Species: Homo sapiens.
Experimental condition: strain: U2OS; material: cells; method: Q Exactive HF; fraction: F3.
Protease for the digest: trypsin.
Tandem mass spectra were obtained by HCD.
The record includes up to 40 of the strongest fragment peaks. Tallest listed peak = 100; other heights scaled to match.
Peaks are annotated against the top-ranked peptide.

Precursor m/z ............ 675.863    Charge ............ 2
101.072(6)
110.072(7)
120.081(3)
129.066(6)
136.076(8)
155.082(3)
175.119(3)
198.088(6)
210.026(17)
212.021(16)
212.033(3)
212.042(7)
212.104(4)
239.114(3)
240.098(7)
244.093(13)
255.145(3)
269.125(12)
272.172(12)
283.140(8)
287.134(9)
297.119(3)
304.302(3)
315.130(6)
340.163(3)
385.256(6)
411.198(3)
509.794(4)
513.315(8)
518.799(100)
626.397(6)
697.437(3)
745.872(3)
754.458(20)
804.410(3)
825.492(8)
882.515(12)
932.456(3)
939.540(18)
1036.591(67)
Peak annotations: imm(Q) at 101.07 | internal GA at 129.07 | internal PG at 155.08 | y1 at 175.12 | internal PGG at 212.10 | b3 at 244.09 | y2-NH3 at 255.15 | y2 at 272.17 | internal GGAP at 283.14 | a4 at 287.13 | b4-H2O at 297.12 | b4 at 315.13 | internal PGGAG at 340.16 | y3 at 385.26 | internal PGGAGA at 411.20 | y4 at 513.32 | y11^2 at 518.80 | y5 at 626.40 | y6 at 697.44 | y7 at 754.46 | y8 at 825.49 | y9 at 882.52 | y10 at 939.54 | y11 at 1036.59
Proposed peptides: {"EGGAPGGAGALQLPR": "near certain"}
PTMs: none
Formula: C57H95N19O19
Intensity explained: 76%
From protein: Axin-2 (AXIN2, Q9Y2T1)
Location: 596-610
Order not shown by the fragments: E1-G3